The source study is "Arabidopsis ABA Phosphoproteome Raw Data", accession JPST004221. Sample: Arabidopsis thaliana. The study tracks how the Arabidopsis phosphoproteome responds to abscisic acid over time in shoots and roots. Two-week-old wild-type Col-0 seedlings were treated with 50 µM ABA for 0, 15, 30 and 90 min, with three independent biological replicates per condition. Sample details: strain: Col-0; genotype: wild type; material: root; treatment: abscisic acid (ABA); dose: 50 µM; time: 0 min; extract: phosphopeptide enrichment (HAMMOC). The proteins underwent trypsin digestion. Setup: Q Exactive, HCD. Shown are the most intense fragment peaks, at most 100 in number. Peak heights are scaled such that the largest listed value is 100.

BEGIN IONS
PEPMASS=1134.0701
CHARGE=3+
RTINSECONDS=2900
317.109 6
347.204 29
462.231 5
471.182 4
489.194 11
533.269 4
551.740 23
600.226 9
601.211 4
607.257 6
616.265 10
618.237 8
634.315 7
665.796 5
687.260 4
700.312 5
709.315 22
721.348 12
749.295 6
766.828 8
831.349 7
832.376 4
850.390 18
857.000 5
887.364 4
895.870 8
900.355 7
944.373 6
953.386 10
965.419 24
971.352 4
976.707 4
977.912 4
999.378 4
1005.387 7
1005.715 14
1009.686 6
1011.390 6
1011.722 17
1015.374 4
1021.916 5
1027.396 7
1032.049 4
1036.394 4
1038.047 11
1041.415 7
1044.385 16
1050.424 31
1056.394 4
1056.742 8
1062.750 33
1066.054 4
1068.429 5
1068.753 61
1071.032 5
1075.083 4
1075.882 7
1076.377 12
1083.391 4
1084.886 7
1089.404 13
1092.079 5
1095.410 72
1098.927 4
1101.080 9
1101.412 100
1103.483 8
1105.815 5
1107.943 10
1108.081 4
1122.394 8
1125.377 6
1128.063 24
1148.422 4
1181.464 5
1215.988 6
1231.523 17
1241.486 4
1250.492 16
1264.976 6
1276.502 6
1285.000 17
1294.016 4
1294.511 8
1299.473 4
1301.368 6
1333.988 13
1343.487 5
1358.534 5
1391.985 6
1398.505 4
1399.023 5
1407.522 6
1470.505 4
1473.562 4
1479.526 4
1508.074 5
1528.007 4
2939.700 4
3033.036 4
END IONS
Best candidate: TASNDESS(+79.97)S(+79.97)FDGHDEEDSVEHDESTADTAR [probable]; alternatively TASNDES(+79.97)SS(+79.97)FDGHDEEDSVEHDESTADTAR [unlikely]
Formula: C126H188N38O69P2; Bonds covered: 22 of 29
Explained peaks (best match): int(SND) = 317.11, y3+ = 347.20, y4+ = 462.23, b5-H2O+ = 471.18, b5+ = 489.19, y5+ = 533.27, y10++ = 551.74, b6-H2O+ = 600.23, b6-NH3+ = 601.21, y11-H2O++ = 607.26, y11++ = 616.27, b6+ = 618.24, y6+ = 634.32, y12++ = 665.80, b7-H2O+ = 687.26, y13-H2O++ = 700.31, y13++ = 709.32, y7+ = 721.35, y14++ = 766.83, y15++ = 831.35, y8-H2O+ = 832.38, y8+ = 850.39, y16-NH3++ = 887.36, y16++ = 895.87, y17-H2O++ = 944.37, y17++ = 953.39, y9+ = 965.42, y18++ = 1021.92, y19-H2O++ = 1041.42, y19++ = 1050.42, y20-H2O++ = 1098.93, precursor-H3PO4+++ = 1101.41, y20++ = 1107.94, precursor-H2O+++ = 1128.06, y21++ = 1181.46, y22-H3PO4++ = 1215.99, y11+ = 1231.52, y22++ = 1264.98, y23-H3PO4++ = 1299.47, b11+ = 1301.37, y24++ = 1391.99, y25-H3PO4++ = 1407.52